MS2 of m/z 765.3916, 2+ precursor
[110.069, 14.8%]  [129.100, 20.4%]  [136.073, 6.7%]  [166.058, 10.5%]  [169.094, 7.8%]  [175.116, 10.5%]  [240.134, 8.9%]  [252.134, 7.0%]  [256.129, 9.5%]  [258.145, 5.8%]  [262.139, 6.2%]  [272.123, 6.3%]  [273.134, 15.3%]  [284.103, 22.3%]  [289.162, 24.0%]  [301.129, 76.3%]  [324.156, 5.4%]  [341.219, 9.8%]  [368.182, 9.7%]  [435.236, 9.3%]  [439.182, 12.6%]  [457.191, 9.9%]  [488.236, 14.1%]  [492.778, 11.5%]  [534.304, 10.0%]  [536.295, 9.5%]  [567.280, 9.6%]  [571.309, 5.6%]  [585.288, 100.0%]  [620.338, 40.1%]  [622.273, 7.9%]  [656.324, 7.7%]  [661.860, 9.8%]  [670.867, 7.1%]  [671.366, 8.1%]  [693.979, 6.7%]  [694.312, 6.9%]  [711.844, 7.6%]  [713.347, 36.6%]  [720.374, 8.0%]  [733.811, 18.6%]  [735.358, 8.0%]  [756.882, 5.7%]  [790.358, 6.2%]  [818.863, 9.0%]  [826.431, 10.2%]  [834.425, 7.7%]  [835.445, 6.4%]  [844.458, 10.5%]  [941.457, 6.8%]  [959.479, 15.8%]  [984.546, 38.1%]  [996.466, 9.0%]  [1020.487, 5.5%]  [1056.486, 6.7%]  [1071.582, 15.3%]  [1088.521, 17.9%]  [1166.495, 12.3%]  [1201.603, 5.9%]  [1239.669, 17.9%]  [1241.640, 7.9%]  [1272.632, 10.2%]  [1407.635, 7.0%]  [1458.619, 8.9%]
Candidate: KEAIEN(+0.98)DLIVDNR, probability 0.90
Elemental formula: C64H108N18O25
Theoretical neutral mass: 1528.7733 Da
Precursor error: -3.0 ppm
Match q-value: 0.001
Neutral mass: 1528.769 Da
Residues whose order the peaks leave open: K1-E2, D7-D11, N12-R13
Explained peaks:
[110.069, 14.8%](?)  [129.100, 20.4%](?)  [136.073, 6.7%](?)  [166.058, 10.5%](?)  [169.094, 7.8%](?)  [175.116, 10.5%](?)  [240.134, 8.9%](b2-H2O)  [252.134, 7.0%](?)  [256.129, 9.5%](?)  [258.145, 5.8%](b2)  [262.139, 6.2%](?)  [272.123, 6.3%](?)  [273.134, 15.3%](?)  [284.103, 22.3%](?)  [289.162, 24.0%](y2)  [301.129, 76.3%](?)  [324.156, 5.4%](?)  [341.219, 9.8%](?)  [368.182, 9.7%](?)  [435.236, 9.3%](?)  [439.182, 12.6%](?)  [457.191, 9.9%](?)  [488.236, 14.1%](?)  [492.778, 11.5%](?)  [534.304, 10.0%](?)  [536.295, 9.5%](?)  [567.280, 9.6%](?)  [571.309, 5.6%](b5)  [585.288, 100.0%](?)  [620.338, 40.1%](?)  [622.273, 7.9%](?)  [656.324, 7.7%](?)  [661.860, 9.8%](?)  [670.867, 7.1%](?)  [671.366, 8.1%](?)  [693.979, 6.7%](?)  [694.312, 6.9%](?)  [711.844, 7.6%](?)  [713.347, 36.6%](?)  [720.374, 8.0%](?)  [733.811, 18.6%](?)  [735.358, 8.0%](?)  [756.882, 5.7%](p-NH3²⁺)  [790.358, 6.2%](?)  [818.863, 9.0%](?)  [826.431, 10.2%](?)  [834.425, 7.7%](?)  [835.445, 6.4%](?)  [844.458, 10.5%](y7)  [941.457, 6.8%](?)  [959.479, 15.8%](y8)  [984.546, 38.1%](?)  [996.466, 9.0%](?)  [1020.487, 5.5%](?)  [1056.486, 6.7%](?)  [1071.582, 15.3%](?)  [1088.521, 17.9%](y9)  [1166.495, 12.3%](?)  [1201.603, 5.9%](y10)  [1239.669, 17.9%](?)  [1241.640, 7.9%](?)  [1272.632, 10.2%](y11)  [1407.635, 7.0%](?)  [1458.619, 8.9%](?)

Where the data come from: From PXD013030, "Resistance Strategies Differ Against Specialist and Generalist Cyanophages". The sample: organism: Synechococcus; treatment: cyanophage infection. The digestion used trypsin. Setup: Q Exactive, HCD.